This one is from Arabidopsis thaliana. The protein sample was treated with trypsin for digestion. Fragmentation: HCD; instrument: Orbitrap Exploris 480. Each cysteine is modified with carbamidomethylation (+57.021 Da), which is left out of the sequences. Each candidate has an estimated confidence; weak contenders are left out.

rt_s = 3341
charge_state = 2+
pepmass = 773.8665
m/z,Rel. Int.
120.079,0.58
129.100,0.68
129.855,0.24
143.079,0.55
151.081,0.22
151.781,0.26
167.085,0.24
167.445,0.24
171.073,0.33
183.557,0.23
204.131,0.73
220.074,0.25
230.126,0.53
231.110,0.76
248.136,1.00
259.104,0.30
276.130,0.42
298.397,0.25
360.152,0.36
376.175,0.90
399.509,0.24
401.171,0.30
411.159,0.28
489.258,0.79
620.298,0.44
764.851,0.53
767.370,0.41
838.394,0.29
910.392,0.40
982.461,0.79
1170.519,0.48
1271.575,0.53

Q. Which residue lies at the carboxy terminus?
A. It is lysine (K).

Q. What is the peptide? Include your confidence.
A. QFTSTGSAFMIGDGK (confidence 99%)

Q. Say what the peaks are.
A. 120.079 (immonium F); 129.100 (y1-18); 204.131 (y2); 248.136 (a2); 259.104 (b2-17); 276.130 (b2); 360.152 (b3-17); 376.175 (y4); 489.258 (y5); 620.298 (y6); 764.851 (precursor-18^2); 767.370 (y7); 838.394 (y8); 982.461 (y10); 1170.519 (y12); 1271.575 (y13)

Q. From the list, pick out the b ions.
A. b2.

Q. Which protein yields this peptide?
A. Protease Do-like 2, chloroplastic (DEGP2, O82261), residues 139 to 153 (other genes whose proteins hold it: 1).

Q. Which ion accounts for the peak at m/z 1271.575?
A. m/z 1271.575 corresponds to y13, i.e. the last 13 residues (TSTGSAFMIGDGK), charge 1+.

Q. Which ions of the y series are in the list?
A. y2, y4, y5, y6, y7, y8, y10, y12 and y13.